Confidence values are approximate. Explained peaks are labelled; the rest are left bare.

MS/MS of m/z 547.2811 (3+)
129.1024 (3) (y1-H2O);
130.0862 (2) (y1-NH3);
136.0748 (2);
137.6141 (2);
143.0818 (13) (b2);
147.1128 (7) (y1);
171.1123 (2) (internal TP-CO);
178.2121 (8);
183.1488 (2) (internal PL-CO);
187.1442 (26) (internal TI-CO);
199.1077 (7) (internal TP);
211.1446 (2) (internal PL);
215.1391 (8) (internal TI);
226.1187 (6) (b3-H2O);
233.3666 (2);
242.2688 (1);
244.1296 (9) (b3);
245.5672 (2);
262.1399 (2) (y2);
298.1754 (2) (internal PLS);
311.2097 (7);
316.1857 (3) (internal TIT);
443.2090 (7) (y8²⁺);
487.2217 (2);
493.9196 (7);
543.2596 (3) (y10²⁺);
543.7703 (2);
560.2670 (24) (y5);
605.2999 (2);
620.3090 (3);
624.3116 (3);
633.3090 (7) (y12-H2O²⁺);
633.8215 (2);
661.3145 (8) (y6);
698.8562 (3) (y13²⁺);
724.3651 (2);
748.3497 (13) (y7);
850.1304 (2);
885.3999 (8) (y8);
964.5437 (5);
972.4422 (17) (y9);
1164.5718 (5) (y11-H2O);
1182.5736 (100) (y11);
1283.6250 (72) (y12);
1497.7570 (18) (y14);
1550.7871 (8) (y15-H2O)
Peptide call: AATITPLSHSTPSNDK
P(correct): 99%
Could also be: none
PTMs: none
Monoisotopic mass: 1638.8213 Da
Error: +0.1 ppm
Intensity explained: 88%
Bond coverage: 12 of 15
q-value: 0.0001
Source protein: Uncharacterized protein LOC113495989 isoform X1 (LOC113495989, A0A7E5VRB3)
Order not shown by the fragments: P12-N14

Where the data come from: Species listed for the study: Spodoptera frugiperda and Trichoplusia ni. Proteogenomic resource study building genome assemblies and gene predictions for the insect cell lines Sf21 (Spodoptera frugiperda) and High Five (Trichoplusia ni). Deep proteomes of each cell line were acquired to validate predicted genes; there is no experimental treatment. Sample details: strain: High Five; material: cells; extract: tryptic peptides, high pH reversed-phase prefractionated; method: MaxQuant Andromeda peak list, HCD FTMS. Protein cleavage by trypsin. Note that fragments of known charge are reported as if singly charged.